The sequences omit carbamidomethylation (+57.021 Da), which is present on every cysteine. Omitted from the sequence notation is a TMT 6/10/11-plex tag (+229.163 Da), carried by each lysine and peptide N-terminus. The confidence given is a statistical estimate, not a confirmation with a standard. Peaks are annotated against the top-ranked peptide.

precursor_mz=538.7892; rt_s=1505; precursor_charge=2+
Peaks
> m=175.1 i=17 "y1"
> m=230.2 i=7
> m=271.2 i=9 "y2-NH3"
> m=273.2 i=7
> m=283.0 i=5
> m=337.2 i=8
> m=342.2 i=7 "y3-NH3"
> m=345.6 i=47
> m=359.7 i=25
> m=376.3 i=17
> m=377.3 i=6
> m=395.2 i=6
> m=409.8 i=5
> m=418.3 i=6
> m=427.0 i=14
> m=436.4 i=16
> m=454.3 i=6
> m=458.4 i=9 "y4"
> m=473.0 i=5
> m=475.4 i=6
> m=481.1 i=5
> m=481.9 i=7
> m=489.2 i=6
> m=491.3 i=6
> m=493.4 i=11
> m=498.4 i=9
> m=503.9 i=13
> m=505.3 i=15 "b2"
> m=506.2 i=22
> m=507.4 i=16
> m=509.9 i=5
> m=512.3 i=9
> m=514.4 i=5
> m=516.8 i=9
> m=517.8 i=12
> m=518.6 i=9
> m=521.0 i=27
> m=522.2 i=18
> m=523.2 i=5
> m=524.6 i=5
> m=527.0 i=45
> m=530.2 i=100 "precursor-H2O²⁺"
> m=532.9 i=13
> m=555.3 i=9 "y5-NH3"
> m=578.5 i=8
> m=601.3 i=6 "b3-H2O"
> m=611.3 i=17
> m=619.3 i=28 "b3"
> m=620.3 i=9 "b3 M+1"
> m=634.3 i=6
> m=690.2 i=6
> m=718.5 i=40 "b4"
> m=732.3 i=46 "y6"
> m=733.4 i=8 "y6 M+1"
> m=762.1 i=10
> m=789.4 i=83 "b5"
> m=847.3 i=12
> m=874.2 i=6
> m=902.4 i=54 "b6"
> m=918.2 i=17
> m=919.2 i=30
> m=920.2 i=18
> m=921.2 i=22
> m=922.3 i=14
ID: DCNVAIR - very high
Monoisotopic mass: 1075.5647 Da
Precursor mass error: -0.8 ppm
Matched intensity: 42%
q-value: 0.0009
Protein's organism: Homo sapiens
Measured neutral mass: 1075.564 Da
Order not fixed by the main ion series: none

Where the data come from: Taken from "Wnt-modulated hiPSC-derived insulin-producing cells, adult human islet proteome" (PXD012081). Organism: Homo sapiens. Conditions of this sample: run type: fraction series; material: hiPSC-derived pancreatic endocrine cells and adult pancreatic islets (mixed in TMT pool); extract: basic pH reversed-phase peptide fraction. Digestion: trypsin. The measurements used Orbitrap Fusion as the mass spectrometer and CID for fragmentation. Fragments were measured at unit resolution, so match them within 0.5 m/z.